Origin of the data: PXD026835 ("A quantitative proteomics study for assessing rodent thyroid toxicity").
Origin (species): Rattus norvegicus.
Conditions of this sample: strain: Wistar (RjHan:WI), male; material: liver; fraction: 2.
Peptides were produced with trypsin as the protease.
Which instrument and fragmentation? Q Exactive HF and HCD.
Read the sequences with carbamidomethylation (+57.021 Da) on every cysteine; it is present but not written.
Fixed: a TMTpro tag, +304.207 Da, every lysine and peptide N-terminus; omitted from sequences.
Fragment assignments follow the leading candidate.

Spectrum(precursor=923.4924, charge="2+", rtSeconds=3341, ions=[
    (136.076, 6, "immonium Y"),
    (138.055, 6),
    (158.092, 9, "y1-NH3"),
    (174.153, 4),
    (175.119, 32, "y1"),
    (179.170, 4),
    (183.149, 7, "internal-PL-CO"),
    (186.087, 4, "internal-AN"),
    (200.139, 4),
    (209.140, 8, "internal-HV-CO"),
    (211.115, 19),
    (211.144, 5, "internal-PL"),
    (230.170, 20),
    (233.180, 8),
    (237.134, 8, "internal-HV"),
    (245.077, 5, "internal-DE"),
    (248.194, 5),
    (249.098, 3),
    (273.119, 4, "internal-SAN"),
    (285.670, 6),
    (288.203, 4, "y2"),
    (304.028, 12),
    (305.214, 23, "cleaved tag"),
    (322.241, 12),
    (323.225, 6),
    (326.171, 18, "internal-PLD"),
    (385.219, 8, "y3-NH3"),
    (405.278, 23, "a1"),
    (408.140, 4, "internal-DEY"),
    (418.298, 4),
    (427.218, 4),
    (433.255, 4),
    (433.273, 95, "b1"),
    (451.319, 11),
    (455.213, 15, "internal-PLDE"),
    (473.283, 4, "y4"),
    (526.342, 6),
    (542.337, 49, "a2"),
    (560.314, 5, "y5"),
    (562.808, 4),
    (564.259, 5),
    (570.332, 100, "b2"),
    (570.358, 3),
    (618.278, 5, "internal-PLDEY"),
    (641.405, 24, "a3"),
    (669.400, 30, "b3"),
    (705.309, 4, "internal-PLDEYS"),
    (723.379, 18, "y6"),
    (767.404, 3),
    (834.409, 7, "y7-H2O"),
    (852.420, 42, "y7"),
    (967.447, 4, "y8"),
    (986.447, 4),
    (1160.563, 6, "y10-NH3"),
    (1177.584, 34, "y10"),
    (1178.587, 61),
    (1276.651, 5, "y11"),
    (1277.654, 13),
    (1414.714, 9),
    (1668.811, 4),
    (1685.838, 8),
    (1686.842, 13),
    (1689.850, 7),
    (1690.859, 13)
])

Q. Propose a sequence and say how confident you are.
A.
- QHVPLDEYSANLR | 0.99

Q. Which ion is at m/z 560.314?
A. m/z 560.314 is due to y5, that is, the last 5 residues (SANLR), charge 1+.

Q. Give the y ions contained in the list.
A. y1, y2, y4, y5, y6, y7, y8, y10 and y11.